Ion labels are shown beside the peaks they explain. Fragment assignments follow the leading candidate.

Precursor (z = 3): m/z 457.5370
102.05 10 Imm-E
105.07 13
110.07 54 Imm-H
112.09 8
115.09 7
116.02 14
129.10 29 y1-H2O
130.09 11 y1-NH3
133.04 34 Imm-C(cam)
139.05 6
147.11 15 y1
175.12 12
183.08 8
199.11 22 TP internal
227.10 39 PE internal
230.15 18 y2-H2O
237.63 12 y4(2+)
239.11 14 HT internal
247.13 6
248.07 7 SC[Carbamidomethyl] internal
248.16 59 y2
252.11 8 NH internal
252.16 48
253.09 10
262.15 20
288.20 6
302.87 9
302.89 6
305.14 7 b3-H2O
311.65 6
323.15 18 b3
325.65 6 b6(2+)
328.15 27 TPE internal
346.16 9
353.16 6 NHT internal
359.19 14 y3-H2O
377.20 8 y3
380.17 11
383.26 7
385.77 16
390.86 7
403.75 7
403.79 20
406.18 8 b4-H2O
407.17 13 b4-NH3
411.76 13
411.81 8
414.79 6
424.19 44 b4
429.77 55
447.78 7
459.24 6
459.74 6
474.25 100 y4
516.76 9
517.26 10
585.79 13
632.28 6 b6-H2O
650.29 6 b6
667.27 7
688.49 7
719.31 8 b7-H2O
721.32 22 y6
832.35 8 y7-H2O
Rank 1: ANHTPESC[Carbamidomethyl]PETK
Reliability: 0.99
Modifications: carbamidomethylation on C8 | Theoretical neutral mass: 1369.5932 Da | Precursor mass error: -3.0 ppm | Matched intensity: 61% | Protein's organism: Mus musculus | Neutral mass: 1369.589 Da

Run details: The origin of the sample is Mus musculus. Sample conditions: treatment: anti-DBT antibody pull-down. Proteolysis: trypsin. Instrument used: Q Exactive. Fragmentation used: HCD.